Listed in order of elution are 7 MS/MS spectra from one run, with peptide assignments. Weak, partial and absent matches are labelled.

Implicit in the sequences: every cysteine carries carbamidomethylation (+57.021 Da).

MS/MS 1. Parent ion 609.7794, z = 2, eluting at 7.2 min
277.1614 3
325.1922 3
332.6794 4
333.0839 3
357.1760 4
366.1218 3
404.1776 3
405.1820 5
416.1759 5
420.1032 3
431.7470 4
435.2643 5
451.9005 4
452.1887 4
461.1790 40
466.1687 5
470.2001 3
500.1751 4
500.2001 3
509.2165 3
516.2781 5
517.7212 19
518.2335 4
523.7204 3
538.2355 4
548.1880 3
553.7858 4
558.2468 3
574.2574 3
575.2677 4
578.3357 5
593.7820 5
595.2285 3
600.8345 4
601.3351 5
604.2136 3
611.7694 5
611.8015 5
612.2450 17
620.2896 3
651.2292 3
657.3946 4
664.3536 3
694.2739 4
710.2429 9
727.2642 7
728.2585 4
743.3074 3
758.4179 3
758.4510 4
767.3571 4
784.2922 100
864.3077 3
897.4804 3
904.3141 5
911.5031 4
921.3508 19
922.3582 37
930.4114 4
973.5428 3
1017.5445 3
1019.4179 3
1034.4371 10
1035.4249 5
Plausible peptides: {"ALLHGN(+0.98)CYNR": "99%"}
Modified residues: deamidation on N6; Share of listed intensity explained: 53%; Order not fixed by the main ion series: C7-Y8, N9-R10
Assigned peaks:
277.1614 3 ?
325.1922 3 ?
332.6794 4 ?
333.0839 3 int GN(+0.98)C
357.1760 4 ?
366.1218 3 ?
404.1776 3 ?
405.1820 5 ?
416.1759 5 ?
420.1032 3 ?
431.7470 4 ?
435.2643 5 b(4)
451.9005 4 ?
452.1887 4 ?
461.1790 40 y(7)++
466.1687 5 ?
470.2001 3 ?
500.1751 4 ?
500.2001 3 ?
509.2165 3 y(8)-NH3++
516.2781 5 ?
517.7212 19 y(8)++
518.2335 4 ?
523.7204 3 ?
538.2355 4 ?
548.1880 3 ?
553.7858 4 ?
558.2468 3 ?
574.2574 3 y(9)++
575.2677 4 ?
578.3357 5 ?
593.7820 5 ?
595.2285 3 y(4)-NH3
600.8345 4 ?
601.3351 5 ?
604.2136 3 ?
611.7694 5 ?
611.8015 5 ?
612.2450 17 y(4)
620.2896 3 ?
651.2292 3 ?
657.3946 4 ?
664.3536 3 ?
694.2739 4 ?
710.2429 9 y(5)-NH3
727.2642 7 y(5)
728.2585 4 ?
743.3074 3 ?
758.4179 3 ?
758.4510 4 ?
767.3571 4 ?
784.2922 100 y(6)
864.3077 3 ?
897.4804 3 ?
904.3141 5 y(7)-NH3
911.5031 4 ?
921.3508 19 y(7)
922.3582 37 ?
930.4114 4 b(8)
973.5428 3 ?
1017.5445 3 ?
1019.4179 3 ?
1034.4371 10 y(8)
1035.4249 5 ?

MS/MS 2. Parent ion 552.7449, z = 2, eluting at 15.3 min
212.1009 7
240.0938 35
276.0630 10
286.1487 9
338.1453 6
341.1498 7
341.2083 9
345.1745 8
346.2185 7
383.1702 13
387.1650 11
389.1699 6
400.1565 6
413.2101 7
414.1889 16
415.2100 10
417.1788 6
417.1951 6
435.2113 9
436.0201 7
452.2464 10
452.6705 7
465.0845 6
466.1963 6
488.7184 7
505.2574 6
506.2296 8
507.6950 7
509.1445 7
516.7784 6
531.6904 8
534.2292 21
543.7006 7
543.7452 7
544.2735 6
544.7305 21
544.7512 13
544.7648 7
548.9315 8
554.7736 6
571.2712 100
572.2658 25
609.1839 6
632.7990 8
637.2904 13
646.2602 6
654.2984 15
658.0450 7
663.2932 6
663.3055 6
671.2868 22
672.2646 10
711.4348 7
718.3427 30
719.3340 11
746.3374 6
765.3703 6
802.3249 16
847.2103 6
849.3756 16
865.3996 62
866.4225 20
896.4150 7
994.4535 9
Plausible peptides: {"QE(-18.01)FFHMQR": "90%"}
Modified residues: dehydration on E2; Share of listed intensity explained: 42%; Order not fixed by the main ion series: Q7-R8
Assigned peaks:
212.1009 7 a(2)
240.0938 35 b(2)
276.0630 10 ?
286.1487 9 y(2)-NH3
338.1453 6 ?
341.1498 7 ?
341.2083 9 ?
345.1745 8 ?
346.2185 7 ?
383.1702 13 ?
387.1650 11 b(3)
389.1699 6 ?
400.1565 6 ?
413.2101 7 ?
414.1889 16 ?
415.2100 10 ?
417.1788 6 ?
417.1951 6 y(3)-NH3
435.2113 9 ?
436.0201 7 ?
452.2464 10 ?
452.6705 7 ?
465.0845 6 ?
466.1963 6 ?
488.7184 7 y(7)++
505.2574 6 ?
506.2296 8 ?
507.6950 7 ?
509.1445 7 ?
516.7784 6 ?
531.6904 8 ?
534.2292 21 b(4)
543.7006 7 ?
543.7452 7 precursor-H2O++
544.2735 6 ?
544.7305 21 ?
544.7512 13 ?
544.7648 7 ?
548.9315 8 ?
554.7736 6 ?
571.2712 100 y(4)
572.2658 25 ?
609.1839 6 ?
632.7990 8 ?
637.2904 13 ?
646.2602 6 ?
654.2984 15 ?
658.0450 7 ?
663.2932 6 ?
663.3055 6 ?
671.2868 22 b(5)
672.2646 10 ?
711.4348 7 ?
718.3427 30 y(5)
719.3340 11 ?
746.3374 6 ?
765.3703 6 ?
802.3249 16 b(6)
847.2103 6 ?
849.3756 16 ?
865.3996 62 y(6)
866.4225 20 ?
896.4150 7 ?
994.4535 9 ?

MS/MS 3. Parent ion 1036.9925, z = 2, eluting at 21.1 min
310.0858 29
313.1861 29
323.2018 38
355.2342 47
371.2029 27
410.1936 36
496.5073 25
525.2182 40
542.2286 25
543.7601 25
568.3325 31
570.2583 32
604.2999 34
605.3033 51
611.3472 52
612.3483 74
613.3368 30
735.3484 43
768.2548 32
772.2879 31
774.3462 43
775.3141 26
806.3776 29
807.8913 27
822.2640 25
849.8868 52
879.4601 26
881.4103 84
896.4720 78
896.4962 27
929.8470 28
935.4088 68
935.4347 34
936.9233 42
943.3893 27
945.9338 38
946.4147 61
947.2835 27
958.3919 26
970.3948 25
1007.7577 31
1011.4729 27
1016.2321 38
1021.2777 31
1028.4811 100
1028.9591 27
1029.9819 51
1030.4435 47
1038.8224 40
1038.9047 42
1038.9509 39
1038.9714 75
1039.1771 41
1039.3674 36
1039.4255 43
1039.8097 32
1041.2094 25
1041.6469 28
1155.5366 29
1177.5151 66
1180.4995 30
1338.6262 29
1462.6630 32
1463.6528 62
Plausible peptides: {"AIQQGIN(+0.98)AVNQEAMNNTQK": "80%", "another sequence or form": "20%"}
Assigned peaks:
310.0858 29 ?
313.1861 29 b(3)
323.2018 38 ?
355.2342 47 ?
371.2029 27 ?
410.1936 36 ?
496.5073 25 ?
525.2182 40 ?
542.2286 25 ?
543.7601 25 ?
568.3325 31 ?
570.2583 32 ?
604.2999 34 y(5)
605.3033 51 ?
611.3472 52 b(6)
612.3483 74 ?
613.3368 30 ?
735.3484 43 y(6)
768.2548 32 ?
772.2879 31 ?
774.3462 43 ?
775.3141 26 ?
806.3776 29 y(7)
807.8913 27 y(15)-H2O++
822.2640 25 ?
849.8868 52 ?
879.4601 26 b(9)-NH3
881.4103 84 ?
896.4720 78 b(9)
896.4962 27 ?
929.8470 28 ?
935.4088 68 ?
935.4347 34 y(8)
936.9233 42 ?
943.3893 27 ?
945.9338 38 ?
946.4147 61 ?
947.2835 27 ?
958.3919 26 ?
970.3948 25 ?
1007.7577 31 ?
1011.4729 27 ?
1016.2321 38 ?
1021.2777 31 ?
1028.4811 100 precursor-NH3++
1028.9591 27 ?
1029.9819 51 ?
1030.4435 47 ?
1038.8224 40 ?
1038.9047 42 ?
1038.9509 39 ?
1038.9714 75 ?
1039.1771 41 ?
1039.3674 36 ?
1039.4255 43 ?
1039.8097 32 ?
1041.2094 25 ?
1041.6469 28 ?
1155.5366 29 ?
1177.5151 66 y(10)
1180.4995 30 ?
1338.6262 29 ?
1462.6630 32 y(13)
1463.6528 62 ?

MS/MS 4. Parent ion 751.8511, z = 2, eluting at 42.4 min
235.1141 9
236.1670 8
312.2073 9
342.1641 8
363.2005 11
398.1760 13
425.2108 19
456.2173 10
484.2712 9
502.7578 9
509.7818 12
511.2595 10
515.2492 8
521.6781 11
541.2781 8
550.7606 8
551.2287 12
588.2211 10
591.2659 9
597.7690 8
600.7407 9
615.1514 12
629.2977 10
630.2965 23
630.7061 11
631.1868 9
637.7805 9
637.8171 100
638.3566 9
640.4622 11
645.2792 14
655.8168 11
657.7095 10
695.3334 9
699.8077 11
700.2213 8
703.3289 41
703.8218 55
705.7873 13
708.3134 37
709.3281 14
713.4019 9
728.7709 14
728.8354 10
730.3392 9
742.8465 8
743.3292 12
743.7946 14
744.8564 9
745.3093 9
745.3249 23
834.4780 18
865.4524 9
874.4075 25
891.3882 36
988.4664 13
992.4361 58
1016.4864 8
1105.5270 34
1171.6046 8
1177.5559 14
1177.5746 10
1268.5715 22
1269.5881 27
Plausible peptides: {"PHYLTFDGFSYR": "99%"}
Modified residues: none; Share of listed intensity explained: 29%; Order not fixed by the main ion series: F6-D7, G8-F9, S10-R12
Assigned peaks:
235.1141 9 b(2)
236.1670 8 ?
312.2073 9 ?
342.1641 8 ?
363.2005 11 ?
398.1760 13 b(3)
425.2108 19 y(3)
456.2173 10 ?
484.2712 9 ?
502.7578 9 ?
509.7818 12 ?
511.2595 10 b(4)
515.2492 8 ?
521.6781 11 ?
541.2781 8 ?
550.7606 8 ?
551.2287 12 ?
588.2211 10 ?
591.2659 9 ?
597.7690 8 ?
600.7407 9 ?
615.1514 12 ?
629.2977 10 y(5)
630.2965 23 ?
630.7061 11 ?
631.1868 9 ?
637.7805 9 ?
637.8171 100 ?
638.3566 9 ?
640.4622 11 ?
645.2792 14 ?
655.8168 11 ?
657.7095 10 ?
695.3334 9 ?
699.8077 11 ?
700.2213 8 ?
703.3289 41 y(11)++
703.8218 55 ?
705.7873 13 ?
708.3134 37 ?
709.3281 14 ?
713.4019 9 ?
728.7709 14 ?
728.8354 10 ?
730.3392 9 ?
742.8465 8 precursor-H2O++
743.3292 12 precursor-NH3++
743.7946 14 ?
744.8564 9 ?
745.3093 9 ?
745.3249 23 ?
834.4780 18 ?
865.4524 9 ?
874.4075 25 b(7)
891.3882 36 y(7)
988.4664 13 ?
992.4361 58 y(8)
1016.4864 8 ?
1105.5270 34 y(9)
1171.6046 8 ?
1177.5559 14 ?
1177.5746 10 ?
1268.5715 22 y(10)
1269.5881 27 ?

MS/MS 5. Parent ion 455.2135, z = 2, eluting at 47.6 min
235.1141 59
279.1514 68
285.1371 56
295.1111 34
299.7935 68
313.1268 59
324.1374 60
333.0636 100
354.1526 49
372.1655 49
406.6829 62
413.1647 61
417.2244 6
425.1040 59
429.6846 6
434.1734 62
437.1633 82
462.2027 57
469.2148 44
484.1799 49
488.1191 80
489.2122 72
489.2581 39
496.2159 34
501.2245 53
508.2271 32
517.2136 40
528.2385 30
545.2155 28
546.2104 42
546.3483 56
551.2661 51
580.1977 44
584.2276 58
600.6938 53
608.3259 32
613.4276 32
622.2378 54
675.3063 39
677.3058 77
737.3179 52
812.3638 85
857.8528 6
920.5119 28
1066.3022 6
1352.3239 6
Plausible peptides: {"PHFSYMK": "80%", "another sequence or form": "20%"}
Assigned peaks:
235.1141 59 b(4)++
279.1514 68 ?
285.1371 56 ?
295.1111 34 ?
299.7935 68 ?
313.1268 59 ?
324.1374 60 ?
333.0636 100 ?
354.1526 49 ?
372.1655 49 ?
406.6829 62 y(6)++
413.1647 61 ?
417.2244 6 ?
425.1040 59 ?
429.6846 6 ?
434.1734 62 ?
437.1633 82 ?
462.2027 57 ?
469.2148 44 b(4)
484.1799 49 ?
488.1191 80 ?
489.2122 72 ?
489.2581 39 ?
496.2159 34 ?
501.2245 53 ?
508.2271 32 ?
517.2136 40 ?
528.2385 30 y(4)
545.2155 28 ?
546.2104 42 ?
546.3483 56 ?
551.2661 51 ?
580.1977 44 ?
584.2276 58 ?
600.6938 53 ?
608.3259 32 ?
613.4276 32 ?
622.2378 54 ?
675.3063 39 y(5)
677.3058 77 ?
737.3179 52 ?
812.3638 85 y(6)
857.8528 6 ?
920.5119 28 ?
1066.3022 6 ?
1352.3239 6 ?

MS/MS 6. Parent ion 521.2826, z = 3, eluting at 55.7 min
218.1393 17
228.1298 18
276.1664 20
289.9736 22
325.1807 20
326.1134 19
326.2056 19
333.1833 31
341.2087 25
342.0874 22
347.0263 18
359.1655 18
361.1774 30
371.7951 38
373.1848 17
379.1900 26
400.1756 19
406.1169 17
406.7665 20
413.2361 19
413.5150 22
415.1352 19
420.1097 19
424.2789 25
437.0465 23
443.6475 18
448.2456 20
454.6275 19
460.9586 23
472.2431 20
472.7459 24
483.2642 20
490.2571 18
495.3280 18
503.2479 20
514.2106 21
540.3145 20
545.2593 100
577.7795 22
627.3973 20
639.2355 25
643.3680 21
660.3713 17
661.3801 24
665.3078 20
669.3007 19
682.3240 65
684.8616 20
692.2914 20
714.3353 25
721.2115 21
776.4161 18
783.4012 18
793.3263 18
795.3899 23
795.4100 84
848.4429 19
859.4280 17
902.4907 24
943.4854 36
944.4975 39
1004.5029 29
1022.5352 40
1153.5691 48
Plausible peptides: {"PVVIMQVIHPDGTR": "99%"}
Modified residues: none; Share of listed intensity explained: 30%; Order not fixed by the main ion series: P1-I4, Q6-V7, P10-D11, T13-R14
Assigned peaks:
218.1393 17 ?
228.1298 18 ?
276.1664 20 y(2)
289.9736 22 ?
325.1807 20 ?
326.1134 19 ?
326.2056 19 ?
333.1833 31 y(3)
341.2087 25 ?
342.0874 22 ?
347.0263 18 ?
359.1655 18 ?
361.1774 30 ?
371.7951 38 ?
373.1848 17 ?
379.1900 26 ?
400.1756 19 ?
406.1169 17 ?
406.7665 20 ?
413.2361 19 ?
413.5150 22 ?
415.1352 19 ?
420.1097 19 ?
424.2789 25 ?
437.0465 23 ?
443.6475 18 ?
448.2456 20 ?
454.6275 19 ?
460.9586 23 ?
472.2431 20 ?
472.7459 24 ?
483.2642 20 ?
490.2571 18 ?
495.3280 18 ?
503.2479 20 y(9)-NH3++
514.2106 21 ?
540.3145 20 b(5)
545.2593 100 y(5)
577.7795 22 ?
627.3973 20 ?
639.2355 25 ?
643.3680 21 ?
660.3713 17 ?
661.3801 24 ?
665.3078 20 y(6)-NH3
669.3007 19 ?
682.3240 65 y(6)
684.8616 20 ?
692.2914 20 ?
714.3353 25 ?
721.2115 21 ?
776.4161 18 ?
783.4012 18 ?
793.3263 18 ?
795.3899 23 ?
795.4100 84 y(7)
848.4429 19 ?
859.4280 17 ?
902.4907 24 ?
943.4854 36 ?
944.4975 39 ?
1004.5029 29 y(9)-H2O
1022.5352 40 y(9)
1153.5691 48 y(10)

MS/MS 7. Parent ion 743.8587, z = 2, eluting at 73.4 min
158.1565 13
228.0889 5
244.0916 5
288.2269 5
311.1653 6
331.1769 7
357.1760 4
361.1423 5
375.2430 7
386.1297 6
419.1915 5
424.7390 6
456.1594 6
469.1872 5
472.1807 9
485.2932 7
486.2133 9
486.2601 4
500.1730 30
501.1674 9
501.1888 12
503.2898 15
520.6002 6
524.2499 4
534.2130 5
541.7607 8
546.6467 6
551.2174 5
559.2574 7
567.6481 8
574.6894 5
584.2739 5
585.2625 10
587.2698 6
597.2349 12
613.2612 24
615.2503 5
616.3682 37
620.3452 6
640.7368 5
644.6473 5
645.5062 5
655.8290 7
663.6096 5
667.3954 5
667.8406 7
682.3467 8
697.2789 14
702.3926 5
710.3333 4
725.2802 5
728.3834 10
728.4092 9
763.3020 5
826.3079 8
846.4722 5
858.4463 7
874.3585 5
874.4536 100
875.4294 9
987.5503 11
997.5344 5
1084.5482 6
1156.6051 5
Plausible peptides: {"CIEN(-17.03)LEELQSLR": "35%", "another sequence or form": "65%"}
Assigned peaks:
158.1565 13 ?
228.0889 5 ?
244.0916 5 ?
288.2269 5 ?
311.1653 6 ?
331.1769 7 ?
357.1760 4 ?
361.1423 5 ?
375.2430 7 ?
386.1297 6 ?
419.1915 5 ?
424.7390 6 ?
456.1594 6 ?
469.1872 5 int EN(-17.03)LE
472.1807 9 a(4)
485.2932 7 ?
486.2133 9 ?
486.2601 4 y(4)-NH3
500.1730 30 b(4)
501.1674 9 ?
501.1888 12 ?
503.2898 15 y(4)
520.6002 6 ?
524.2499 4 ?
534.2130 5 ?
541.7607 8 ?
546.6467 6 ?
551.2174 5 ?
559.2574 7 ?
567.6481 8 ?
574.6894 5 ?
584.2739 5 ?
585.2625 10 a(5)
587.2698 6 ?
597.2349 12 ?
613.2612 24 b(5)
615.2503 5 ?
616.3682 37 y(5)
620.3452 6 ?
640.7368 5 ?
644.6473 5 ?
645.5062 5 ?
655.8290 7 ?
663.6096 5 ?
667.3954 5 ?
667.8406 7 ?
682.3467 8 ?
697.2789 14 ?
702.3926 5 ?
710.3333 4 ?
725.2802 5 b(6)-NH3
728.3834 10 y(6)-NH3
728.4092 9 ?
763.3020 5 ?
826.3079 8 ?
846.4722 5 ?
858.4463 7 ?
874.3585 5 ?
874.4536 100 y(7)
875.4294 9 ?
987.5503 11 y(8)
997.5344 5 ?
1084.5482 6 y(9)
1156.6051 5 ?

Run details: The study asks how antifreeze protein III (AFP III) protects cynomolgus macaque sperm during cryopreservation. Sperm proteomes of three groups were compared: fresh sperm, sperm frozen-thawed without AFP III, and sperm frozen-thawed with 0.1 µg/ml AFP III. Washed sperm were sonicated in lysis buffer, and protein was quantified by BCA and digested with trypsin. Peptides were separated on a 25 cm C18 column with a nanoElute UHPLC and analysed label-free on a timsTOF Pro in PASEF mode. Conditions of this sample: organism: Macaca fascicularis; material: sperm. Protease: trypsin. The instrument in this experiment was timsTOF Pro.